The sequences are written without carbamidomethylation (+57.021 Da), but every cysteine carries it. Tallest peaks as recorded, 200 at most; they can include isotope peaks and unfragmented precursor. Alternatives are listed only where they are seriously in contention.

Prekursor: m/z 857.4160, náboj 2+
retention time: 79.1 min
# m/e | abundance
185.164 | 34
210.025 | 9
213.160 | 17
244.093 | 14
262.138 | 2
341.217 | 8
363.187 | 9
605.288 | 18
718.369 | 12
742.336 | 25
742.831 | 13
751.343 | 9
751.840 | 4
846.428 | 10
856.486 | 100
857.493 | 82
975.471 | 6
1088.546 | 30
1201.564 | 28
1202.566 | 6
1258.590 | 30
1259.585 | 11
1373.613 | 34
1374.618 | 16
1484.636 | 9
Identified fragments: 262.14 [y2 +DK] | 363.19 [y3 +T] | 605.29 [y5 +NQ] | 718.37 [y6 +L] | 846.43 [y7 +Q] | 975.47 [y8 +E] | 1201.56 [y10 +PE] | 1258.59 [y11 +G] | 1373.61 [y12 +D] | 751.34 [y13++ +Q] | 213.16 [b2 +LV] | 341.22 [b3 +Q] | 1484.64 [y13-NH3] | 742.34 [y13-H2O++] | 185.16 [a2] | 244.09 [internal-QD] | 751.84 [y13++ isotope] | 1202.57 [y10 isotope] | 1259.59 [y11 isotope] | 1374.62 [y12 isotope]
Matches:
1) LVQDGPEEQLNQTDK: near certain, 99%
Modified residues: none | Molecular formula: C71H116N20O29 | Error: -2.5 ppm | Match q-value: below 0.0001 | Organism: Pseudomonas putida | Observed mass: 1712.817 Da | Residues the ladder does not order: L1-V2, P6-E7, N11-Q12, D14-K15

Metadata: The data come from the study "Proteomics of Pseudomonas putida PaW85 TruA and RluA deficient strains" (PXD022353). Taxon: Pseudomonas putida KT2440. enzyme=trypsin. Instrument | LTQ Orbitrap XL.